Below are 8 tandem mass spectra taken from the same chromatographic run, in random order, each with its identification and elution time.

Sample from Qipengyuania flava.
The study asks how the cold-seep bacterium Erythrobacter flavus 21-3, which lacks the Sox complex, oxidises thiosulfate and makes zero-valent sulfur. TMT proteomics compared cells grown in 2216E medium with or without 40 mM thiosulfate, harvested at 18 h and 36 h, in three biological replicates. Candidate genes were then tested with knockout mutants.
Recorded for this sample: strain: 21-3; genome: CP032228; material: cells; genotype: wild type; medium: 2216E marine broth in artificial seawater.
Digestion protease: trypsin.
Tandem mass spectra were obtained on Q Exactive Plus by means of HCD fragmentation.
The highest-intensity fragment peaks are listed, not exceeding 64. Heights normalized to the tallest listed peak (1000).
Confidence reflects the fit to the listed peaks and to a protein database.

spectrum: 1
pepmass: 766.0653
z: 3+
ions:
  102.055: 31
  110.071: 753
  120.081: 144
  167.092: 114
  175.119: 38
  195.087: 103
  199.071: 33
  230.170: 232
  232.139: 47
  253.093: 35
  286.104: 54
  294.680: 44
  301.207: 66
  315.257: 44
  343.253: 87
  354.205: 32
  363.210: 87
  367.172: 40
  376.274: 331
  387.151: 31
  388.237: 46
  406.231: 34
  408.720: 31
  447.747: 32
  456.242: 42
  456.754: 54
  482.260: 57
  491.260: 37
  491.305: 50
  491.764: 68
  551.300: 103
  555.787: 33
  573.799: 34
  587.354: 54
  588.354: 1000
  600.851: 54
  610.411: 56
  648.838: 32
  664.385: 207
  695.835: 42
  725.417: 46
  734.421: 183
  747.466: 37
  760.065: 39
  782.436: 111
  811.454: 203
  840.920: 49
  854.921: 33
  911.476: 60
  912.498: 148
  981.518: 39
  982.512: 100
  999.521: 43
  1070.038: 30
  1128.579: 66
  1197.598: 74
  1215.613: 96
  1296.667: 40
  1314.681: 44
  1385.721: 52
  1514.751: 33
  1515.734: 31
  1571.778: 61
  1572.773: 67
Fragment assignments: 376.27 -> y1 +K[TMT6plex] | 491.31 -> y2 +D | 588.35 -> y3 +P | 294.68 -> y3++ | 725.42 -> y4 +H | 363.21 -> y4++ | 782.44 -> y5 +G | 911.48 -> y6 +E | 456.24 -> y6++ | 982.51 -> y7 +A | 491.76 -> y7++ | 301.21 -> b1 +[TMT6plex]-A | 388.24 -> b2 +S | 551.30 -> b3 +Y | 664.39 -> b4 +L | 811.45 -> b5 +F | 912.50 -> b6 +T | 999.52 -> b7 +S | 1128.58 -> b8 +E | 1215.61 -> b9 +S | 1314.68 -> b10 +V | 1385.72 -> b11 +A | 1514.75 -> b12 +E | 1571.78 -> b13 +G | 854.92 -> b14++ +H | 354.21 -> y4-H2O++ | 981.52 -> b7-H2O | 1197.60 -> b9-H2O | 1296.67 -> b10-H2O | 760.07 -> p-H2O+++ | 167.09 -> internal GH-CO | 195.09 -> internal GH | 102.06 -> imm E | 110.07 -> imm H | 120.08 -> imm F | 230.17 -> whole tag | 1572.77 -> b13 isotope
Top candidate: [TMT6plex]-ASYLFTSESVAEGHPDK[TMT6plex]
Confidence: 0.99
Other possibilities: none
RT (min): 21.0

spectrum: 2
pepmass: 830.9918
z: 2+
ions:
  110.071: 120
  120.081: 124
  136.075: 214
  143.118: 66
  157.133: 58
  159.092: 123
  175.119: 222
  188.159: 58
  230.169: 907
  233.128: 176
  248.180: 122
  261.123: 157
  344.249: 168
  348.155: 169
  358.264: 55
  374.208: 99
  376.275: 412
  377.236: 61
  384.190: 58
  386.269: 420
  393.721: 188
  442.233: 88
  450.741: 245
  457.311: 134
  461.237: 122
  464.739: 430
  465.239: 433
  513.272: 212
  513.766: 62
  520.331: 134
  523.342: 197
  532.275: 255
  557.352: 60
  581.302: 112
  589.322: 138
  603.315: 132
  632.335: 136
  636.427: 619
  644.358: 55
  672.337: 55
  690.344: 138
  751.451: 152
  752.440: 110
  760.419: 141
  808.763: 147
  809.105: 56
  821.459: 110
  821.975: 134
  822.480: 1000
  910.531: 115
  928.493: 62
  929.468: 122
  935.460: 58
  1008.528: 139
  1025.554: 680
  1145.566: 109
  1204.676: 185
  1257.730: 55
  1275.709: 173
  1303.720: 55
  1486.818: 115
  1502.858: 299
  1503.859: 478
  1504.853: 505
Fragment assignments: 376.28 -> y1 +K[TMT6plex] | 523.34 -> y2 +F | 636.43 -> y3 +I | 751.45 -> y4 +D | 1204.68 -> y8 | 1275.71 -> y9 +A | 386.27 -> b1 +[TMT6plex]-R | 457.31 -> b2 +A | 910.53 -> b6 | 1025.55 -> b7 +D | 358.26 -> y1-H2O | 1008.53 -> b7-NH3 | 821.98 -> p-H2O++ | 822.48 -> p-NH3++ | 120.08 -> imm F | 230.17 -> whole tag
Top candidate: [TMT6plex]-RAPNIEDIFK[TMT6plex]
Confidence: 0.99
Other possibilities: none
RT (min): 24.4

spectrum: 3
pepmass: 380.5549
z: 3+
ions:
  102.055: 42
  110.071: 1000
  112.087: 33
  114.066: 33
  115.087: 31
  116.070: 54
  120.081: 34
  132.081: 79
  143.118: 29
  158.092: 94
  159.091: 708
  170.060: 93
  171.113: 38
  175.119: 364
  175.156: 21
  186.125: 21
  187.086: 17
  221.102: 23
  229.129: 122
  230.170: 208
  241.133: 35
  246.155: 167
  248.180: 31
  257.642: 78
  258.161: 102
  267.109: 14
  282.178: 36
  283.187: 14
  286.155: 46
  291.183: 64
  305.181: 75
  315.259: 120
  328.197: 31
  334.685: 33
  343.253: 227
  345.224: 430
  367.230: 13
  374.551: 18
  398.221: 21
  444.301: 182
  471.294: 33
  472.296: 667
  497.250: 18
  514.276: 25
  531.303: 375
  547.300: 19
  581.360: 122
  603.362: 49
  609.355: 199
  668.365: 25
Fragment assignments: 175.12 -> y1 +R | 246.16 -> y2 +A | 345.22 -> y3 +V | 531.30 -> y4 +W | 668.37 -> y5 +H | 334.69 -> y5++ | 343.25 -> b1 +[TMT6plex]-L | 472.30 -> b2 +E | 609.36 -> b3 +H | 305.18 -> b3++ | 398.22 -> b4++ +W | 158.09 -> y1-NH3 | 229.13 -> y2-NH3 | 328.20 -> y3-NH3 | 514.28 -> y4-NH3 | 257.64 -> y4-NH3++ | 315.26 -> a1 | 444.30 -> a2 | 581.36 -> a3 | 374.55 -> p-H2O+++ | 143.12 -> internal VA-CO | 171.11 -> internal VA | 258.16 -> internal WV-CO | 267.11 -> internal EH | 286.16 -> internal WV | 102.06 -> imm E | 110.07 -> imm H | 112.09 -> imm R-NH3 | 159.09 -> imm W | 230.17 -> whole tag
Top candidate: [TMT6plex]-LEHWVAR
Confidence: 0.99
Other possibilities: none
RT (min): 15.8

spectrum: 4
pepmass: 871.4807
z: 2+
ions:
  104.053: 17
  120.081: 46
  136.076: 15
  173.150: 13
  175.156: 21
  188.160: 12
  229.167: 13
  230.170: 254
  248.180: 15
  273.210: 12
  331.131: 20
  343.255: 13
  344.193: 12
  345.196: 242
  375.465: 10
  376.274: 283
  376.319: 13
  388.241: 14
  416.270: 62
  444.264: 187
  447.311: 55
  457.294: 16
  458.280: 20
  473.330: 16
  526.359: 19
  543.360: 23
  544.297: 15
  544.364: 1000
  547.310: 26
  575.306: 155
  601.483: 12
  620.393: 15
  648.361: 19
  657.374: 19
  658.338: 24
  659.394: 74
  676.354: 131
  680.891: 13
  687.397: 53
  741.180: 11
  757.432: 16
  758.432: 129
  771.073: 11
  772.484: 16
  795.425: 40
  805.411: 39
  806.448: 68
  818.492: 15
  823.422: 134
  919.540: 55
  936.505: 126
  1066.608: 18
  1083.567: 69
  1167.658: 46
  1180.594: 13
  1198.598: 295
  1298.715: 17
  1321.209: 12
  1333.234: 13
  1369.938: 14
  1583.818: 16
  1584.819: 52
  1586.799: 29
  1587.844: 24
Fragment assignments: 376.27 -> y1 +K[TMT6plex] | 447.31 -> y2 +A | 544.36 -> y3 +P | 659.39 -> y4 +D | 806.45 -> y5 +F | 919.54 -> y6 +L | 1066.61 -> y7 +F | 1167.66 -> y8 +T | 1298.72 -> y9 +M | 345.20 -> b1 +[TMT6plex]-D | 444.26 -> b2 +V | 575.31 -> b3 +M | 676.35 -> b4 +T | 823.42 -> b5 +F | 936.51 -> b6 +L | 1083.57 -> b7 +F | 1198.60 -> b8 +D | 658.34 -> b4-H2O | 805.41 -> b5-H2O | 1180.59 -> b8-H2O | 416.27 -> a2 | 547.31 -> a3 | 648.36 -> a4 | 795.43 -> a5 | 104.05 -> imm M | 120.08 -> imm F | 230.17 -> whole tag
Top candidate: [TMT6plex]-DVMTFLFDPAK[TMT6plex]
Confidence: 0.99
Other possibilities: none
RT (min): 32.2

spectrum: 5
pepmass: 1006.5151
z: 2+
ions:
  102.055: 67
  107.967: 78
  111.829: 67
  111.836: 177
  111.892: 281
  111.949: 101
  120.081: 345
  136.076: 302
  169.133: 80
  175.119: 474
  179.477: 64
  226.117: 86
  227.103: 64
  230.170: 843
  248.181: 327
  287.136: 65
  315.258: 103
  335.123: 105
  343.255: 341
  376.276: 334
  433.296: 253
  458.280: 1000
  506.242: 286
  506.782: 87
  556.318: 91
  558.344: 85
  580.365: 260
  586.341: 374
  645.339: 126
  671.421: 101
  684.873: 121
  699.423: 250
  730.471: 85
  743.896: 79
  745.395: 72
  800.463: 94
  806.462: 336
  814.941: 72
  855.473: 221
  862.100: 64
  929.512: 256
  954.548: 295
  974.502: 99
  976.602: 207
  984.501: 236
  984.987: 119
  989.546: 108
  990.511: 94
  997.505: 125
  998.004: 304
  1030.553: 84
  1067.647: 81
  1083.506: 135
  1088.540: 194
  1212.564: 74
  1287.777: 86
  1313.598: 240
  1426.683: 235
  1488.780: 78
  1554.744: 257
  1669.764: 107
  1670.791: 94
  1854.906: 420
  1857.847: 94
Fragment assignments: 175.12 -> y1 +R | 506.24 -> y4 +AME | 1083.51 -> y9 | 1212.56 -> y10 +E | 1313.60 -> y11 +T | 1426.68 -> y12 +L | 1554.74 -> y13 +Q | 1669.76 -> y14 +D | 343.26 -> b1 +[TMT6plex]-L | 458.28 -> b2 +D | 586.34 -> b3 +Q | 699.42 -> b4 +L | 800.46 -> b5 +T | 929.51 -> b6 +E | 1030.55 -> b7 +T | 287.14 -> y2-NH3 | 1488.78 -> b11-H2O | 315.26 -> a1 | 558.34 -> a3 | 997.51 -> p-H2O++ | 998.00 -> p-NH3++ | 102.06 -> imm E | 120.08 -> imm F | 230.17 -> whole tag
Top candidate: [TMT6plex]-LDQLTETVFTEAMER
Confidence: 0.99
Other possibilities: none
RT (min): 32.5

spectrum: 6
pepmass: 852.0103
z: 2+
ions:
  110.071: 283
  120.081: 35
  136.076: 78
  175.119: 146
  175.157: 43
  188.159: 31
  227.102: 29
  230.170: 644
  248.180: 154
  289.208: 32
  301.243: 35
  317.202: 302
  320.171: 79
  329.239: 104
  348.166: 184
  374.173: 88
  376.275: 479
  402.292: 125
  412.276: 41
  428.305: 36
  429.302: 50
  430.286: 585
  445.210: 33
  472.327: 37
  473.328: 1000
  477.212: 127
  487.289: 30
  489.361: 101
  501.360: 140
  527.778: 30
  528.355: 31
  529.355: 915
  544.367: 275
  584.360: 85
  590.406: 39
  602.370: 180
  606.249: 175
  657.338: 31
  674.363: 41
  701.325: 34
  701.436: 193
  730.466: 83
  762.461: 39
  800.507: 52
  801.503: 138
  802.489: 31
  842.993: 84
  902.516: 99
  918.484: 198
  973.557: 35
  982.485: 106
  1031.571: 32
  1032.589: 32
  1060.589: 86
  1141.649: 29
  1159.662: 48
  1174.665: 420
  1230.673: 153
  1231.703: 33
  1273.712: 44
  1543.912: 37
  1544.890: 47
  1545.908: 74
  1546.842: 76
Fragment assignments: 376.28 -> y1 +K[TMT6plex] | 473.33 -> y2 +P | 544.37 -> y3 +A | 730.47 -> y5 +SV | 801.50 -> y6 +A | 1174.67 -> y9 +PFE | 317.20 -> b1 +[TMT6plex]-S | 430.29 -> b2 +I | 529.36 -> b3 +V | 902.52 -> b6 +PFE | 973.56 -> b7 +A | 1060.59 -> b8 +S | 1159.66 -> b9 +V | 412.28 -> b2-H2O | 1141.65 -> b9-H2O | 289.21 -> a1 | 402.29 -> a2 | 501.36 -> a3 | 1032.59 -> a8 | 374.17 -> internal PFE | 445.21 -> internal PFEA | 120.08 -> imm F | 230.17 -> whole tag
Top candidate: [TMT6plex]-SIVPFEASVAPK[TMT6plex]
Confidence: 0.99
Other possibilities: none
RT (min): 24.7

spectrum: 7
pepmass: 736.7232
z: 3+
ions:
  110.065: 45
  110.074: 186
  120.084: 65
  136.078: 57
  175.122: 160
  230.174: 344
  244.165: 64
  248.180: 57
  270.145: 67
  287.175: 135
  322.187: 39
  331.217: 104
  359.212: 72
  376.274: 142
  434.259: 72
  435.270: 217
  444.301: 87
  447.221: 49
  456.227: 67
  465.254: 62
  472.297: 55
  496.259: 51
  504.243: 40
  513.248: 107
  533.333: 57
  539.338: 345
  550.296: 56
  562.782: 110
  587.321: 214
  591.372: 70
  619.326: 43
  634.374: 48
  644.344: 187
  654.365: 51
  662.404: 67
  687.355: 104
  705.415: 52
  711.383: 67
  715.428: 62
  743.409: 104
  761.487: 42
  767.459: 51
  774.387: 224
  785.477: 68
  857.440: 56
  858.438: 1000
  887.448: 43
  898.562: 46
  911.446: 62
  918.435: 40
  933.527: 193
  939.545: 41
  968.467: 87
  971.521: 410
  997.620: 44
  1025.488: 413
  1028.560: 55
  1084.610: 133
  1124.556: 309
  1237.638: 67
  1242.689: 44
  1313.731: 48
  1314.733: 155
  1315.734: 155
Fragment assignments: 322.19 -> y2 +FR | 435.27 -> y3 +I | 550.30 -> y4 +D | 687.36 -> y5 +H | 774.39 -> y6 +S | 911.45 -> y7 +H | 456.23 -> y7++ | 968.47 -> y8 +G | 1025.49 -> y9 +G | 513.25 -> y9++ | 1124.56 -> y10 +V | 562.78 -> y10++ | 1237.64 -> y11 +I | 619.33 -> y11++ | 359.21 -> b1 +[TMT6plex]-E | 472.30 -> b2 +L | 587.32 -> b3 +D | 644.34 -> b4 +G | 743.41 -> b5 +V | 858.44 -> b6 +D | 971.52 -> b7 +I | 1084.61 -> b8 +I | 887.45 -> b15++ | 447.22 -> y7-H2O++ | 504.24 -> y9-H2O++ | 331.22 -> a1 | 444.30 -> a2
Top candidate: [TMT6plex]-ELDGVDIIVGGHSHDIFR
Confidence: 0.99
Other possibilities: none
RT (min): 25.1

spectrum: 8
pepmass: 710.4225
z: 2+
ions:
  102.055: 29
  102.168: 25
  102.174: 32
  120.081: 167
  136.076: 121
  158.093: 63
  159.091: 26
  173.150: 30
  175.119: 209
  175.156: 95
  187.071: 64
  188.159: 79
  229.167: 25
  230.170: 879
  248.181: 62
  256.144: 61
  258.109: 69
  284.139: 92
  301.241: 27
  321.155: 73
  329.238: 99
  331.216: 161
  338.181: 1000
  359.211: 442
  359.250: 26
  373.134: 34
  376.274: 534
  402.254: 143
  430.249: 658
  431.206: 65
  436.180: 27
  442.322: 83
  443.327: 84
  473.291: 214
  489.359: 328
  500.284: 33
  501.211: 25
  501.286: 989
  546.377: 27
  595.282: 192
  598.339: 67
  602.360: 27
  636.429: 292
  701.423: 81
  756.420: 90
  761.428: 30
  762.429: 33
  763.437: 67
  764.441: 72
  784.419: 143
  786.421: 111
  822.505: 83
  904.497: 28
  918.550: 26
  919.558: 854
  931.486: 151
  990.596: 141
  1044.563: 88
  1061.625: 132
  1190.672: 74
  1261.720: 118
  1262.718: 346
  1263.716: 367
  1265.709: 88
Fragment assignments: 376.27 -> y1 +K[TMT6plex] | 489.36 -> y2 +L | 636.43 -> y3 +F | 822.51 -> y4 +W | 919.56 -> y5 +P | 990.60 -> y6 +A | 1061.63 -> y7 +A | 359.21 -> b1 +[TMT6plex]-E | 430.25 -> b2 +A | 501.29 -> b3 +A | 598.34 -> b4 +P | 784.42 -> b5 +W | 931.49 -> b6 +F | 1044.56 -> b7 +L | 359.25 -> y1-NH3 | 331.22 -> a1 | 402.25 -> a2 | 473.29 -> a3 | 756.42 -> a5 | 701.42 -> p-H2O++ | 256.14 -> internal PW-CO | 284.14 -> internal PW | 431.21 -> internal PWF | 102.06 -> imm E | 120.08 -> imm F | 159.09 -> imm W | 230.17 -> whole tag
Top candidate: [TMT6plex]-EAAPWFLK[TMT6plex]
Confidence: 0.99
Other possibilities: none
RT (min): 28.2